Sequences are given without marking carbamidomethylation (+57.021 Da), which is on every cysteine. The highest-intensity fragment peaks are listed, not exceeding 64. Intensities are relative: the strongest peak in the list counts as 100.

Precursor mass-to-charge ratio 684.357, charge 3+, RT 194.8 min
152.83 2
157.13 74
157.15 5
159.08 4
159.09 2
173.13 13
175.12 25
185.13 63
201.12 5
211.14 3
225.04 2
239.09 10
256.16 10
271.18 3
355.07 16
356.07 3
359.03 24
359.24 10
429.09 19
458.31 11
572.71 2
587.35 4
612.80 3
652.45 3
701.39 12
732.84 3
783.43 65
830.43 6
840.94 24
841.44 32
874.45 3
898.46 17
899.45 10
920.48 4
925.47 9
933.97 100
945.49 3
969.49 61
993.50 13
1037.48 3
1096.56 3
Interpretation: LAADDFRLK[Formyl]YENEVALR
Assignment confidence: 85%
Share of listed intensity explained: 79%
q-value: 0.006
Protein: Keratin, type I cytoskeletal 10 (KRT10, P13645)
Protein's organism: Homo sapiens
Order taken from the database: F6-K9, A15-L16
What each peak is: [(157.13, "a2"), (175.12, "y1"), (185.13, "b2"), (256.16, "b3"), (271.18, "y2-NH3"), (359.24, "y3"), (458.31, "y4"), (587.35, "y5"), (701.39, "y6"), (783.43, "y12 2+"), (830.43, "y7"), (840.94, "y13 2+"), (841.44, "y13 2+ 13C"), (898.46, "y14 2+"), (925.47, "y15-NH3 2+"), (933.97, "y15 2+"), (969.49, "y16 2+"), (993.50, "y8")]

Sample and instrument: Taxon: Escherichia coli. Experimental condition: material: seawater plankton. Digestion was done with trypsin. Mass spectrometer: Q Exactive.